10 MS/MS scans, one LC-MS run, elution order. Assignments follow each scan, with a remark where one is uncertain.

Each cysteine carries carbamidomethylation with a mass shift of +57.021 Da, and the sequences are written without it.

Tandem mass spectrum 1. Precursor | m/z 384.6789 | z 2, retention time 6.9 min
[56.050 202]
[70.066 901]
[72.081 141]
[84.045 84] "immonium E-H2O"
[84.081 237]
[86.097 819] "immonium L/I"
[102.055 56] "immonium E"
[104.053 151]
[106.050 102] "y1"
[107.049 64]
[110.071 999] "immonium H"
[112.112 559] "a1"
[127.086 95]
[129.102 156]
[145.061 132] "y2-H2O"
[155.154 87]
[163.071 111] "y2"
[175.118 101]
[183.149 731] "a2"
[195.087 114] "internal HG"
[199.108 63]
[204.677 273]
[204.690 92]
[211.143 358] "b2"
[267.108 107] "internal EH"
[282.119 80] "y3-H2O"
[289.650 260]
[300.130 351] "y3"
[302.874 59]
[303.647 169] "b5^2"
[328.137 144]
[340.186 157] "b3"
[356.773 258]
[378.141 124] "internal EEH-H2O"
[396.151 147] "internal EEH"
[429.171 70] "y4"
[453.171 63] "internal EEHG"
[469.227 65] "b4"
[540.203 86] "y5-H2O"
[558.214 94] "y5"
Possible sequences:
1. [Delta:H(2)C(2)]-LAEEHGS - 0.90
Monoisotopic mass: 767.3450 Da
Mass error: -2.3 ppm
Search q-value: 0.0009
Protein: ATP synthase F(1) complex catalytic subunit beta, mitochondrial (Atp5f1b, P56480)
Protein positions: 523-529

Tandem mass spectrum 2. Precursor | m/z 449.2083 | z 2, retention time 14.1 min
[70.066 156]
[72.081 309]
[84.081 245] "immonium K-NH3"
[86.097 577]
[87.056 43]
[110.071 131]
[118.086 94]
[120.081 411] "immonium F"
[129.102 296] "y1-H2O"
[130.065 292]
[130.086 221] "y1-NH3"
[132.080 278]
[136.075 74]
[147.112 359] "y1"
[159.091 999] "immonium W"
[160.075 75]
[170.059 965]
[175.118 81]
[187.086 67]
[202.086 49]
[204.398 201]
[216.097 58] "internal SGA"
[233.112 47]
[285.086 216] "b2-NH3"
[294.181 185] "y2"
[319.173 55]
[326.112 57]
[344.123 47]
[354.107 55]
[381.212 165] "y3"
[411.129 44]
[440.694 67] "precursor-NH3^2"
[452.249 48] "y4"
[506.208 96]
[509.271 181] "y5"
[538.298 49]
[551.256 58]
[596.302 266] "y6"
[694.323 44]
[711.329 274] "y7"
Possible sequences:
1. WN[Deamidated]SGASFK - 0.99
Chemical formula: C41H56N10O13
Monoisotopic mass: 896.4028 Da
Mass error: -0.9 ppm
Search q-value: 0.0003

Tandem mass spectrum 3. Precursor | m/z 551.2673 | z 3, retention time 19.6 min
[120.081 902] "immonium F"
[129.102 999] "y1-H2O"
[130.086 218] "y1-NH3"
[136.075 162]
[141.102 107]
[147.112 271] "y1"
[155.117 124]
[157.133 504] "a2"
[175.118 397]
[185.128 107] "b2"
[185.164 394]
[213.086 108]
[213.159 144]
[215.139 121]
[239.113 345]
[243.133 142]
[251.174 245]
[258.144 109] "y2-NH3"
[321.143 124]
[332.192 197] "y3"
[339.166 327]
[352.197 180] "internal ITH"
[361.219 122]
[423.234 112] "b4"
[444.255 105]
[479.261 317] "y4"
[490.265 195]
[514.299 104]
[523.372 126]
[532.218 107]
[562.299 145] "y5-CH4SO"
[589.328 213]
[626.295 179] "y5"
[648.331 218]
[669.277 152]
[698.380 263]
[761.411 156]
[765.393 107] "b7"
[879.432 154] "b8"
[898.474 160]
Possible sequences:
1. AITHLNN[Deamidated]NFM[Oxidation]FGQK - 0.55
2. AITHLN[Deamidated]NNFM[Oxidation]FGQK - 0.35
3. AITHLNNN[Deamidated]FM[Oxidation]FGQK - 0.05
Protein: Heterogeneous nuclear ribonucleoprotein L (Hnrnpl, Q8R081)
Protein positions: 432-445

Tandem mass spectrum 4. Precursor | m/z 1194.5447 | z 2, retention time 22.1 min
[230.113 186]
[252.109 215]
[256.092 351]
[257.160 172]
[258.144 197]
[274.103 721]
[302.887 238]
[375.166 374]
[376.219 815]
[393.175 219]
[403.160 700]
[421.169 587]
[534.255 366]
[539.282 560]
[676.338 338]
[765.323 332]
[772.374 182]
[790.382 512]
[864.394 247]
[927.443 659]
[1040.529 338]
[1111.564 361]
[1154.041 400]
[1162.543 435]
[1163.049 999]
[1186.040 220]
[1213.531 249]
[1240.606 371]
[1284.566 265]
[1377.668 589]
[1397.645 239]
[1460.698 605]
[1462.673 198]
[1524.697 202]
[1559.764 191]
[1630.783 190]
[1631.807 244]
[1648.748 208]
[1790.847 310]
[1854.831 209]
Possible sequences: unassigned

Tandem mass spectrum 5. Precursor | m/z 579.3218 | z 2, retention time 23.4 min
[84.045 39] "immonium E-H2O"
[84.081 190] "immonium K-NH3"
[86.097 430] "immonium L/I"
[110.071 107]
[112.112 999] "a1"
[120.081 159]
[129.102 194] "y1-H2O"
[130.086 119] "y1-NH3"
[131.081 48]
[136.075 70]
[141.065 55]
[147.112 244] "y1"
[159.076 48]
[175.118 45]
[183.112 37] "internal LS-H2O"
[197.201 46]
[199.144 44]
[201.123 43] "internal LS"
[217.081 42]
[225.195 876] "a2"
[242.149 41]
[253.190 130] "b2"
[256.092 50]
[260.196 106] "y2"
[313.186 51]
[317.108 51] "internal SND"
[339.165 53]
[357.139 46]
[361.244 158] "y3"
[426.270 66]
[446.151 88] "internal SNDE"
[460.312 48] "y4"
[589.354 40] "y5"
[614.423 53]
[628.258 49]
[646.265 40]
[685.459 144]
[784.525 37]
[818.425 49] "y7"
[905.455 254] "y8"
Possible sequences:
1. [Delta:H(2)C(2)]-LLSNDEVTIK - 0.85
Monoisotopic mass: 1156.6340 Da
Mass error: -4.2 ppm
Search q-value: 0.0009
Protein: TFG protein (Tfg, Q9Z1A1)
Protein positions: 48-57

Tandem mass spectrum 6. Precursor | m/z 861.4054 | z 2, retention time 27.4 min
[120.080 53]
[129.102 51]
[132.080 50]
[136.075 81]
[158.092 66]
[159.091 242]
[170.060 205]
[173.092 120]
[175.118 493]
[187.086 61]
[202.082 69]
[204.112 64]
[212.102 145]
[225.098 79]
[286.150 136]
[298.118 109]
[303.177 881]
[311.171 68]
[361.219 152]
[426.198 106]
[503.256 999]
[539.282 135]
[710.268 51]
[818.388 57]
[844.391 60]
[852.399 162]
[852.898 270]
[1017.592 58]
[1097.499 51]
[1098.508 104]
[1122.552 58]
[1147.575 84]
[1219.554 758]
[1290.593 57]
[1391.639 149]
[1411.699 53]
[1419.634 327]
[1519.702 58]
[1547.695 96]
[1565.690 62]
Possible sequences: unassigned

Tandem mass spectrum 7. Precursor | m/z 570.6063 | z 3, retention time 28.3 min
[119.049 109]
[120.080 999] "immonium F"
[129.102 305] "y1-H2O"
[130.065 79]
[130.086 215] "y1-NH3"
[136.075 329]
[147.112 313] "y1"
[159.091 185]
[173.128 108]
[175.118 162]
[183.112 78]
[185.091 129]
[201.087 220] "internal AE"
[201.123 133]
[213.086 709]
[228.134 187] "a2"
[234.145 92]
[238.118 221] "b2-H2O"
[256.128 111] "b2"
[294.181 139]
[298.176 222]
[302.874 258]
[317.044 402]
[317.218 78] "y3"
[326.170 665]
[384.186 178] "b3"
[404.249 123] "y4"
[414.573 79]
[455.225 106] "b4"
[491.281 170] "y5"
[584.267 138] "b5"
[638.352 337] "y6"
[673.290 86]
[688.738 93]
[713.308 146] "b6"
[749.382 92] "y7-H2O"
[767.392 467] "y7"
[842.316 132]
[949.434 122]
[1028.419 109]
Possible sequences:
1. [Acetyl]-NVQAEEMVEFSSGLK - 0.85
Chemical formula: C73H116N18O27S
Monoisotopic mass: 1708.7978 Da
Mass error: -0.4 ppm
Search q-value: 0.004
Protein: ATP synthase F(1) complex subunit alpha, mitochondrial (Atp5f1a, Q03265)
Protein positions: 89-103

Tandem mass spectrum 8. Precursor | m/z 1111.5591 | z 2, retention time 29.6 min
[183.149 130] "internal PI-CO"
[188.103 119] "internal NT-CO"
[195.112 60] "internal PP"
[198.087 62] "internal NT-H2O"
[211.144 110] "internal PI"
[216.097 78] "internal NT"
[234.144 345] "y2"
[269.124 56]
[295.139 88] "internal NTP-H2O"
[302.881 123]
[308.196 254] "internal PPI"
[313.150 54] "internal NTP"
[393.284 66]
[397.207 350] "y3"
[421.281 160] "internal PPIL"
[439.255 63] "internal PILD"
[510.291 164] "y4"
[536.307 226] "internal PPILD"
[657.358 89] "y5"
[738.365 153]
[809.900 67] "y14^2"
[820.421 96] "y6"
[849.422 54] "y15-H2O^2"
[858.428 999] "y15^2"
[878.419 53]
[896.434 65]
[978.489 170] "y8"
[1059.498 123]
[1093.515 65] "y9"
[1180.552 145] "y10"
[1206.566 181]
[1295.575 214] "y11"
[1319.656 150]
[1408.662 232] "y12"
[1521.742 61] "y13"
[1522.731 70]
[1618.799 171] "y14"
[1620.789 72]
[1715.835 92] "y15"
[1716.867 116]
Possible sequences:
1. YKNTPPILDSDGTYFLYSK - 0.99
Chemical formula: C104H152N22O32
Monoisotopic mass: 2221.0943 Da
Mass error: +4.2 ppm
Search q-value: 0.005

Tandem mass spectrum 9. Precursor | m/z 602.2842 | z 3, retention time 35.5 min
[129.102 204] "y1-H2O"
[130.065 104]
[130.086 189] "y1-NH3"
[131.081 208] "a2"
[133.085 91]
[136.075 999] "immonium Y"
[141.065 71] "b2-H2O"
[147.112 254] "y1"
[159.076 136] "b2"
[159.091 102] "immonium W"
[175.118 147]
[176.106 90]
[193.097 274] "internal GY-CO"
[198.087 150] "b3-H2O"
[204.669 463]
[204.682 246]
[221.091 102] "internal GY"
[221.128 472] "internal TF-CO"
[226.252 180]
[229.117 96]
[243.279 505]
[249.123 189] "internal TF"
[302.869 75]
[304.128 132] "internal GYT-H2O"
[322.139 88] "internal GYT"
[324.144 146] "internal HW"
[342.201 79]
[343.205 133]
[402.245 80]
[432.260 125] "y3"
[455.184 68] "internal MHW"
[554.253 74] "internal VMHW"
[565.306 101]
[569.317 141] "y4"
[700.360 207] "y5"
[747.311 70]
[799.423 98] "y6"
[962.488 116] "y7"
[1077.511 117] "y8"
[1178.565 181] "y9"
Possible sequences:
1. ASGYTFTDYVMHWVK - 0.75

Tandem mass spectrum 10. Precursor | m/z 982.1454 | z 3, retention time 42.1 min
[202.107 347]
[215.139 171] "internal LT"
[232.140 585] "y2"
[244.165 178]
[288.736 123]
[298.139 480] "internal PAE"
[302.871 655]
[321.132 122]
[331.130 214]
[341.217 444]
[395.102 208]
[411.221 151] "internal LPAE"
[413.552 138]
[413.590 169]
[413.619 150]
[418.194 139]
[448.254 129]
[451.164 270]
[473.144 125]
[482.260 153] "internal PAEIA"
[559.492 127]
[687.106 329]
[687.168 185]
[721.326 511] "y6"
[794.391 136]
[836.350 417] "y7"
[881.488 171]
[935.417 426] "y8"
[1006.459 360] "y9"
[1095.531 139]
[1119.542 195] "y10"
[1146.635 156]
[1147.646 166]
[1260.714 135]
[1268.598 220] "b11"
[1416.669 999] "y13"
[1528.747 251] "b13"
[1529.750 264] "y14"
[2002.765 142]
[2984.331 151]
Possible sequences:
1. KEFSLTCMITGFLPAEIAVDWTSN[Deamidated]GR - 0.90
Chemical formula: C131H202N32O41S2
Monoisotopic mass: 2943.4147 Da
Mass error: -0.1 ppm
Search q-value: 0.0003

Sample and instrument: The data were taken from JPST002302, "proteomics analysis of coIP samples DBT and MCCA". Source organism: Mus musculus. Sample conditions: genotype: wild type; treatment: IgG control pull-down. Proteolytic enzyme: trypsin. The fragmentation method was HCD, and the measurements were made on Q Exactive.